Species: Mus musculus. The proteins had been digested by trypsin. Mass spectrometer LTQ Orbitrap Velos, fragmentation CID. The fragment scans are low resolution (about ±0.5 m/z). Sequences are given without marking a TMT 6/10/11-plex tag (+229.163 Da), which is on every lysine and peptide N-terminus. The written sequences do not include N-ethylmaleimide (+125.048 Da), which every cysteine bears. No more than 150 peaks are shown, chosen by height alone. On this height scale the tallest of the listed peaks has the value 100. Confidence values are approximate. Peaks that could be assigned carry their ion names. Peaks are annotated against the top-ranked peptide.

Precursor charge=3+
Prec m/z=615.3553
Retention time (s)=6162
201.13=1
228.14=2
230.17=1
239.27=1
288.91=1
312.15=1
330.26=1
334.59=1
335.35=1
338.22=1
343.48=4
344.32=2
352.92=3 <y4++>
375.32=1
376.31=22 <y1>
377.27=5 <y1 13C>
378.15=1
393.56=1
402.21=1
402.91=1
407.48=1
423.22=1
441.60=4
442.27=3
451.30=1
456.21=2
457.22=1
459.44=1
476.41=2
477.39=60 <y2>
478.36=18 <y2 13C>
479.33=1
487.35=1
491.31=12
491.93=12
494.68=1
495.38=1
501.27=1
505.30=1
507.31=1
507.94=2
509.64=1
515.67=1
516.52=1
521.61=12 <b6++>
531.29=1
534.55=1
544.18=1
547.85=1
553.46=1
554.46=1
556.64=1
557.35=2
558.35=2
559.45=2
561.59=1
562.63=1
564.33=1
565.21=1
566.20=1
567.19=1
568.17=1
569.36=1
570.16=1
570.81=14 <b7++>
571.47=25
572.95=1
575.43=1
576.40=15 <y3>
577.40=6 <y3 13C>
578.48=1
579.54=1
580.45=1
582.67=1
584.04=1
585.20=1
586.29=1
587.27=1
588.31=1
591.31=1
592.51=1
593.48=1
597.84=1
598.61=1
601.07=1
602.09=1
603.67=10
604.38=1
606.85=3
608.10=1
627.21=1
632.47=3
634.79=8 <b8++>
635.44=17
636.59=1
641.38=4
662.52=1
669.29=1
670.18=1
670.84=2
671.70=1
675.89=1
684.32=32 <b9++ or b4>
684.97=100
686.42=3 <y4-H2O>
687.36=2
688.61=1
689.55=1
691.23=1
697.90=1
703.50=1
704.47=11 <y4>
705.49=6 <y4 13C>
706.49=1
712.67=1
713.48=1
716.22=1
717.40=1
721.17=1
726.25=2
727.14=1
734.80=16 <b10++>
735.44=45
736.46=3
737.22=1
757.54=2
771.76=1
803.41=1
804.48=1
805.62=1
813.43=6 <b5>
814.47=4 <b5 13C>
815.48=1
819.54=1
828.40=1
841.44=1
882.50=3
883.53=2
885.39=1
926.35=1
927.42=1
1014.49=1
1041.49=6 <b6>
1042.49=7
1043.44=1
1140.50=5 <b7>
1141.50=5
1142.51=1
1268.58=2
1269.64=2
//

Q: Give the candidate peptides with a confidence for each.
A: {"LPLMECVQVTK": "99%"}